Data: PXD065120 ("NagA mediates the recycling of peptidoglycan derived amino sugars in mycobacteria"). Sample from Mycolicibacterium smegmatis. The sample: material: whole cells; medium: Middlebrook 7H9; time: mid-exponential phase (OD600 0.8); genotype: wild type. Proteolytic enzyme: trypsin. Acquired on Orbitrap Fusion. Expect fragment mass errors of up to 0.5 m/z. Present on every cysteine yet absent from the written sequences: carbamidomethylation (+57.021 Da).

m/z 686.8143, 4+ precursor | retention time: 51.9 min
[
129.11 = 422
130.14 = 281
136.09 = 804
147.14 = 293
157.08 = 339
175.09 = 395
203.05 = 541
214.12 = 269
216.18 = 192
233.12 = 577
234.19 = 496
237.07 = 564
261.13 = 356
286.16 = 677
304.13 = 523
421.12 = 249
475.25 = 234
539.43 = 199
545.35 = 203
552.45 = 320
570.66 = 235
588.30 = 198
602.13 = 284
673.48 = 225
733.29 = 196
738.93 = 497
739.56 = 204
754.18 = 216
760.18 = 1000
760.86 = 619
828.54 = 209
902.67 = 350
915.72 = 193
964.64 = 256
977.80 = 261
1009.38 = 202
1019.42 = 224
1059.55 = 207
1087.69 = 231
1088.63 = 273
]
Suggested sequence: SDTYPYVDIREDDVTM(ox)GHEATVSK, probability 0.90
Mods: oxidation on M16 | Molecular formula: C116H178N30O45S | Theoretical neutral mass: 2743.2283 Da | Protein match: FeS assembly protein SufB (sufB, A0QWZ9) | Protein's organism: Mycolicibacterium smegmatis | Precursor neutral mass: 2743.228 Da | Stretches of unproven order: S1-D2, P5-Y6, V7-D8, I9-D13, V14-M16, G17-S23
Explained peaks:
147.14 → y1
828.54 → y8
588.30 → y11 2+
902.67 → y16 2+
602.13 → y16 3+
1009.38 → y18 2+
673.48 → y18 3+
760.18 → y20 3+
203.05 → b2
304.13 → b3
129.11 → y1-H2O
216.18 → y2-H2O
1059.55 → y10-NH3
286.16 → b3-H2O
175.09 → a2
136.09 → immonium Y